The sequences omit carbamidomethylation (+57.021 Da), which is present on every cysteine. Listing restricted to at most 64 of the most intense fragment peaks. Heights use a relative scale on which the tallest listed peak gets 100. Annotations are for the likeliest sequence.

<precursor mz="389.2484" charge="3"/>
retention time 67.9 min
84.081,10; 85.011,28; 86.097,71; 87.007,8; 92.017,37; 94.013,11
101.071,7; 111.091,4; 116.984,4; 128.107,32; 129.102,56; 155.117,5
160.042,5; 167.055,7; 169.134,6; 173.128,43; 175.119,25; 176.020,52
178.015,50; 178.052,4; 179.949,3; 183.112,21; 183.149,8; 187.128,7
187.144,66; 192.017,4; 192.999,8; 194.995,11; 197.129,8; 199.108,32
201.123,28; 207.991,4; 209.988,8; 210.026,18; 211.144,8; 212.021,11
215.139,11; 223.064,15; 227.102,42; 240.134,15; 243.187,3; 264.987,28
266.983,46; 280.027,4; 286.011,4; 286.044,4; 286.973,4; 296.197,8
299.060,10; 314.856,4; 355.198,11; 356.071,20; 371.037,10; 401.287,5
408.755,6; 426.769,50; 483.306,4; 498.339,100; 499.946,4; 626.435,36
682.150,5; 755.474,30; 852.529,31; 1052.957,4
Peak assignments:
* 175.119 = y1 +R
* 401.287 = y3 +LI
* 498.339 = y4 +P
* 626.435 = y5 +K
* 755.474 = y6 +E
* 852.529 = y7 +P
* 426.769 = y7++
* 483.306 = y8++ +L
* 201.123 = b2 +VT
* 183.112 = b2-H2O
* 296.197 = b3-H2O
* 173.128 = a2
* 355.198 = internal PEK
* 84.081 = imm K-NH3
* 86.097 = imm L/I
Proposed sequence: VTLPEKPLIR (99%)
Elemental formula: C54H96N14O14
Theoretical neutral mass: 1164.7230 Da
Explained intensity: 39%
Protein match: Small ribosomal subunit protein mS23 (CHLRE_12g530500v5, A8IW03)
Protein positions: 56-65
Organism: Chlamydomonas reinhardtii
Order taken from the database: V1-T2

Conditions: Sample: Chlamydomonas reinhardtii. Methanol/ammonium acetate precipitation, DTT reduction, iodoacetamide alkylation, trypsin digestion; nanoLC (C18, 160 min gradient) on Q Exactive Plus, positive mode DDA, HCD top10. Proteins were proteolysed with trypsin.